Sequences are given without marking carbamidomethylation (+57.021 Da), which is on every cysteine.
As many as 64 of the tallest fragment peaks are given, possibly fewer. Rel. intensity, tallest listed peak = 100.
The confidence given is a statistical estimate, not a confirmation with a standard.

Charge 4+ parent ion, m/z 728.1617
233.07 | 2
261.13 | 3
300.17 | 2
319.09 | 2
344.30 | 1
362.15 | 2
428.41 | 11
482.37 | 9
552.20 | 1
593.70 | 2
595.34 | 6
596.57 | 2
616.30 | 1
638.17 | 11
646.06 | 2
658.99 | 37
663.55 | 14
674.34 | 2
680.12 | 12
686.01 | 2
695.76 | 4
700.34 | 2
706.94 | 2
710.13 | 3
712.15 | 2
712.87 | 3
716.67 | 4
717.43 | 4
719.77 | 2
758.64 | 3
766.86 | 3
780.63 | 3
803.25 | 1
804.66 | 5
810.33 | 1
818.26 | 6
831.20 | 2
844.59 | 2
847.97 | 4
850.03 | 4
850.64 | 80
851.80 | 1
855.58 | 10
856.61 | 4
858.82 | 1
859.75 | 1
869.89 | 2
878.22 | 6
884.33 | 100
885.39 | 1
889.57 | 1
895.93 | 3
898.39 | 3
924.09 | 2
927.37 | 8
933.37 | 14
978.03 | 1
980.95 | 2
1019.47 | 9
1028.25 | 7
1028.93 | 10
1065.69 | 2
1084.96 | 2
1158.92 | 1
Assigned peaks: no ion series assigned
Ranking: not identified
Precursor neutral mass: 2908.618 Da

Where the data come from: The sample is from Homo sapiens. Conditions of this sample: genotype: G6PD site-specific acetyl-lysine K89; extract: in-gel trypsin digest of G6PD band. Enzymatic digestion was performed using trypsin. Setup: LTQ Orbitrap, CID. Fragment tolerance: 0.5 m/z.